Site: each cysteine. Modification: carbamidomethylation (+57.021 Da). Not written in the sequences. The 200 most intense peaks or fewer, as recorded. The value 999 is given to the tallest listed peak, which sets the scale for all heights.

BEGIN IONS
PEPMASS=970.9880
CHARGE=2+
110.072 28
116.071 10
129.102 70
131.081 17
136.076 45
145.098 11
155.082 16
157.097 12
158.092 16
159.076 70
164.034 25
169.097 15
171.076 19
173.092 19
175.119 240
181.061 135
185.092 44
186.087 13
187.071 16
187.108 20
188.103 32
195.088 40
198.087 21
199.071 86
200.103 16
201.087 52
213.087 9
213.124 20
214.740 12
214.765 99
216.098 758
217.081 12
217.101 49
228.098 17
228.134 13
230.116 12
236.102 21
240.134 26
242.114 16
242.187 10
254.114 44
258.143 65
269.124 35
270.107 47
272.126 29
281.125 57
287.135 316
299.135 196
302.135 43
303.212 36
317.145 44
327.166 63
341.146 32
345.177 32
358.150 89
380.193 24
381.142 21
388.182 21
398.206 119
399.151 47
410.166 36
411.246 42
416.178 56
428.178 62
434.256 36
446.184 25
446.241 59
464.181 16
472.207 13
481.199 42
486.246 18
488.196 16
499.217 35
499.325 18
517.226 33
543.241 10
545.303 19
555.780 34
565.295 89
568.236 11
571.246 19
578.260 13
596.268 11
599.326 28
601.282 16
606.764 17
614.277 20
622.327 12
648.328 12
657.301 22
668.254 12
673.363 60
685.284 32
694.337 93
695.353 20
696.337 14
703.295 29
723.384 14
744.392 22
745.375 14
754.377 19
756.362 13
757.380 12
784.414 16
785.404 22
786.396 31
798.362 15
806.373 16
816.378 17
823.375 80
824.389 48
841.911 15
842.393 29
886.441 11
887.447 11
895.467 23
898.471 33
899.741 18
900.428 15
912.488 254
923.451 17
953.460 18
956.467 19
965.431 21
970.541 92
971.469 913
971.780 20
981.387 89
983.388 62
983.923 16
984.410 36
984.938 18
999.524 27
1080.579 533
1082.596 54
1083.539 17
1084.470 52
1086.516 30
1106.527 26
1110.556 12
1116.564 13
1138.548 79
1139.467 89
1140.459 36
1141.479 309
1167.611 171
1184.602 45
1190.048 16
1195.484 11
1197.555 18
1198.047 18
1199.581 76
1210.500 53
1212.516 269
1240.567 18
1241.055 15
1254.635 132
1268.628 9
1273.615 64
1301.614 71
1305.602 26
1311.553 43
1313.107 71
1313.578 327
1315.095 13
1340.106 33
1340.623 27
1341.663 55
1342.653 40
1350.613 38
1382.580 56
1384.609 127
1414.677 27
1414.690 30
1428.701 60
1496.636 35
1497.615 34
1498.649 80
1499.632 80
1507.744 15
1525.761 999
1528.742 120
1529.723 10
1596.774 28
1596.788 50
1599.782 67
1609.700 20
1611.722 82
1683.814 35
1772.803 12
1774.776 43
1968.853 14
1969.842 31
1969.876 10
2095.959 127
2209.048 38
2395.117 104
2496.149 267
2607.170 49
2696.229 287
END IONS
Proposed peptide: SAVSAPSSSSPAPAAGAVAAER [99%]
Mods: none | Theoretical neutral mass: 1939.9599 Da | Precursor mass error: +0.8 ppm | Share of listed intensity explained: 29% | Cleavages seen: 15 of 21 | From protein: Ferredoxin--nitrite reductase, chloroplastic (LOC100834109, I1IEV4) | Organism: Brachypodium distachyon | Precursor neutral mass: 1939.961 Da | Termini: one end was not made by the enzyme
Ions assigned:
131.081 → a2
158.092 → y1-NH3
159.076 → b2
175.119 → y1
200.103 → int(AAG)
228.134 → int(GAV)
240.134 → b3-H2O
254.114 → int(PSS-H2O)
258.143 → b3
272.126 → int(PSS)
287.135 → y2-NH3
327.166 → b4-H2O
345.177 → b4
398.206 → b5-H2O
446.184 → int(PSSSS)
446.241 → y4
543.241 → int(PSSSSP)
545.303 → y5
673.363 → y7
744.392 → y8
754.377 → y17-H2O++
756.362 → b9-H2O
895.467 → y10-NH3
912.488 → y10
1080.579 → y12
1167.611 → y13
1197.555 → b14
1254.635 → y14
1268.628 → b15
1341.663 → y15
1428.701 → y16
1507.744 → y17-H2O
1525.761 → y17
1596.788 → y18
1683.814 → y19

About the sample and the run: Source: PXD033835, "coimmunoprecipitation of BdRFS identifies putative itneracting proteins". The sample analysed here came from Brachypodium distachyon. Protein digestion was performed with trypsin. The instrument used was Q Exactive HF. Multiply charged fragments may be listed at their singly charged m/z, since the data were charge-deconvoluted.